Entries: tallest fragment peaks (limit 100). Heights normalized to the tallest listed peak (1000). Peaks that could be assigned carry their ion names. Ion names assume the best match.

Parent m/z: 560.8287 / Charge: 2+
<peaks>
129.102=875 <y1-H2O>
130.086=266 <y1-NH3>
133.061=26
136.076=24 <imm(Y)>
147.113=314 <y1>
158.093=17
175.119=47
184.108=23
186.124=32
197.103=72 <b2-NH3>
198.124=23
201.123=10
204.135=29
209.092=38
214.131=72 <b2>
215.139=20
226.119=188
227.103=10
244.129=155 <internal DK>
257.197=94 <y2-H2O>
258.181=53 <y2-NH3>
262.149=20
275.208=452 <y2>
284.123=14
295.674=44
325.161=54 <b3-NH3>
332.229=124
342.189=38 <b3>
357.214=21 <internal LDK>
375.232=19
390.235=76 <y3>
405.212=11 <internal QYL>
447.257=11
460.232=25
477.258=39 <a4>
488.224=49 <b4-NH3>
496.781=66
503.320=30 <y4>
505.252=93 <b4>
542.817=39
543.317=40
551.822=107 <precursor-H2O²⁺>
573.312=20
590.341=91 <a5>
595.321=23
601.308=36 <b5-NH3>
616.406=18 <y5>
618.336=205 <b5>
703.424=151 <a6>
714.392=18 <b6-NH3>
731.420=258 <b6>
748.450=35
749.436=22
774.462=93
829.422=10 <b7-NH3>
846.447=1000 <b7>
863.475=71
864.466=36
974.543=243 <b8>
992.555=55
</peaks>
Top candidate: GRQYLLDKK
How sure: 0.99
Formula: C50H85N15O14 | Calculated mass: 1119.6400 Da | Mass error: +2.5 ppm | Explained intensity: 80% | Bonds covered: 7 of 8 | From protein: Gamma-crystallin S (CRYGS, P22914) | Location: 147-155 | Species: Homo sapiens | Neutral mass: 1119.643 Da | Residues whose order the peaks leave open: G1-R2

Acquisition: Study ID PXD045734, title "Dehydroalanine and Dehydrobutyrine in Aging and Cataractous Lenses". Material from Homo sapiens was analysed. Proteins were digested with trypsin. Fragmentation by HCD; spectra measured on Q Exactive.